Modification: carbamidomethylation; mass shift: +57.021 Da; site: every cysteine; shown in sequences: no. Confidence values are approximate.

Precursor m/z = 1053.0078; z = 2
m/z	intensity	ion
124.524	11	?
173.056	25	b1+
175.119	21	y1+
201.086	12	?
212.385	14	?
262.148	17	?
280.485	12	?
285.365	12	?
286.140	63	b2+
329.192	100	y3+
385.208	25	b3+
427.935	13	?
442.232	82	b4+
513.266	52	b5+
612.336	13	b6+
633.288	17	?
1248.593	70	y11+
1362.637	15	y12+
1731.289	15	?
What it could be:
1) [Carbamyl]-ELVGAVMNPTEVFCSVPGR (90%)
Modified residues: carbamylation on the N-terminus | Elemental formula: C90H145N25O29S2 | Monoisotopic mass: 2104.0081 Da | Matched intensity: 79% | Bonds covered: 10 of 18 | Protein: Transcription factor AP-2 gamma (TFAP2C, Q92754) | Taxon: Homo sapiens | Order not shown by the fragments: P9-V16, P17-G18

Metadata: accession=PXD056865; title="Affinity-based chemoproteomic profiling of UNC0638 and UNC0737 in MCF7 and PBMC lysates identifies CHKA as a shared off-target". Source species: Homo sapiens. Sample details: strain: MCF7; material: whole cell lysate; extract: affinity pull-down on immobilised UNC0965 (biotinylated UNC0638). Digestion was done with trypsin. Instrument = Q Exactive. The peak lists were processed by MaxQuant, which moves fragments of known charge to their 1+ m/z.